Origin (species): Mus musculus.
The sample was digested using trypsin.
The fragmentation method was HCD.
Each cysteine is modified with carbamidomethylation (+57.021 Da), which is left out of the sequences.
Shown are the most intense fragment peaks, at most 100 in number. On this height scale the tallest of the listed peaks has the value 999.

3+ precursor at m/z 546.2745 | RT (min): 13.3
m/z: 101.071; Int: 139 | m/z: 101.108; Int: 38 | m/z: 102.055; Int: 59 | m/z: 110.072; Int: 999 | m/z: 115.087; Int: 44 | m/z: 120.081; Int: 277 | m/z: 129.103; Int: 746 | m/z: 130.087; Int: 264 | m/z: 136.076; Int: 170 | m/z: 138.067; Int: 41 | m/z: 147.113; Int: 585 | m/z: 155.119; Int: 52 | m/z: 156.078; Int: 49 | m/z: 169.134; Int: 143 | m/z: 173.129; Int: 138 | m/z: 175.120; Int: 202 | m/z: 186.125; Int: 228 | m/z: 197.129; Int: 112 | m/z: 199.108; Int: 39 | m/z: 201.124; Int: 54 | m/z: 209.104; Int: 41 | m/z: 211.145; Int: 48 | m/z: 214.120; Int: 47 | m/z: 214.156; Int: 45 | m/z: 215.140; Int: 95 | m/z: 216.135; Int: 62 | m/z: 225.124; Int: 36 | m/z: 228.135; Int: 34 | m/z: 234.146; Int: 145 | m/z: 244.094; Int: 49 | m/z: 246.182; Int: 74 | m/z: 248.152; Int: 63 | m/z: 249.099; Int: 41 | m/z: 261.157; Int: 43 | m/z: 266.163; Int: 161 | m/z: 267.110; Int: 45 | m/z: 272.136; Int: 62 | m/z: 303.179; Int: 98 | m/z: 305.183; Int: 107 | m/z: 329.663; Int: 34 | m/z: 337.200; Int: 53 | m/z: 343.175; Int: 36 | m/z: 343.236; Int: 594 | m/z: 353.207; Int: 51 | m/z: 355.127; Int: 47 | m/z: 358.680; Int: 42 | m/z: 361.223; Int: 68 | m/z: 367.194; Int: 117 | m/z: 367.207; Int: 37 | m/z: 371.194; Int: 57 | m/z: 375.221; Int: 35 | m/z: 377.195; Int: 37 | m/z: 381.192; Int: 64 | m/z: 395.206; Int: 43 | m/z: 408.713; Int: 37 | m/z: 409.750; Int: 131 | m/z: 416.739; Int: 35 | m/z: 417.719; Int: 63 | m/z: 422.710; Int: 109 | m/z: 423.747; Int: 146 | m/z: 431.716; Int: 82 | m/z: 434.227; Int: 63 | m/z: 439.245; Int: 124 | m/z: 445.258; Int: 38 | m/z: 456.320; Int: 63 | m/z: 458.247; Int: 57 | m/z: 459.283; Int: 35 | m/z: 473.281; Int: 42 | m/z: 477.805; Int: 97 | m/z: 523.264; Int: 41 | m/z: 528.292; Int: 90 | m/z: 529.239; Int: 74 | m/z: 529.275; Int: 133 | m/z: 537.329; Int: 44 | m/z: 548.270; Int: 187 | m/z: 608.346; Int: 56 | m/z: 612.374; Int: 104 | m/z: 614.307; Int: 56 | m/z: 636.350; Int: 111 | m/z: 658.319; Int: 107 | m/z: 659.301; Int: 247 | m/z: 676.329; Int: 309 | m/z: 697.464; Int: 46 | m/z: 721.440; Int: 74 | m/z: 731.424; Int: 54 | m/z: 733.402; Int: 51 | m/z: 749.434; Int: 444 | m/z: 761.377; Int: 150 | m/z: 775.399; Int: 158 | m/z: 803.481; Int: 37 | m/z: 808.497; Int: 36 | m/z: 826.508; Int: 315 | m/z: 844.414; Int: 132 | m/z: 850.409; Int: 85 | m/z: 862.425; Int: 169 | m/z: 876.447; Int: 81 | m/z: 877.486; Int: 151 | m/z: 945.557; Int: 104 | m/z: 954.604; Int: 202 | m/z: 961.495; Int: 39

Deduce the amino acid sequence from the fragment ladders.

The precursor ion (m/z 546.2745, charge 3+) has a neutral mass of 1635.802 Da.

y-ion ladder, read starting at the C-terminus, from H2O plus a proton (19.018):
y1 147.113: +128.095 = K
y2 234.146: +87.033 = S
y3 305.183: +71.037 = A
y4 434.227: +129.044 = E
y5 548.270: +114.043 = N
y6 676.329: +128.059 = Q
y7 775.399: +99.070 = V
y8 876.447: +101.048 = T
MH+ minus the last y ion: 760.36 = a gap that this step does not resolve

b series read N-terminus first; origin at a proton (1.007):
b ion 337.200: +336.193 = a gap that this step does not resolve
b ion 614.307: +277.107 = a gap, perhaps N + Y
b ion 761.377: +147.070 = F
b ion 862.425: +101.048 = T
b ion 961.495: +99.070 = V

The steps fix [336.193 Da][277.107 Da]FTVQNEASK, where a mass stands for residues that they leave open.

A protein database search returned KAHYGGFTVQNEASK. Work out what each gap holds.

336.193 = KAH (calculated 336.191)
277.107 = YGG (calculated 277.106)
The whole peptide comes to 1635.801 Da, against 1635.802 measured.

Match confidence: very high, 98%
Assignments:
- 101.071: imm(Q)
- 101.108: a1+
- 102.055: imm(E)
- 110.072: imm(H)
- 120.081: imm(F)
- 129.103: y1-H2O+
- 130.087: y1-NH3+
- 136.076: imm(Y)
- 147.113: y1+
- 209.104: y4-NH3++
- 216.135: y2-H2O+
- 234.146: y2+
- 305.183: y3+
- 329.663: y6-H2O++
- 337.200: b3+
- 381.192: b7++
- 422.710: b8-H2O++
- 431.716: b8++
- 434.227: y4+
- 548.270: y5+
- 614.307: b6+
- 658.319: y6-H2O+
- 659.301: y6-NH3+
- 676.329: y6+
- 761.377: b7+
- 775.399: y7+
- 844.414: b8-H2O+
- 862.425: b8+
- 876.447: y8+
- 961.495: b9+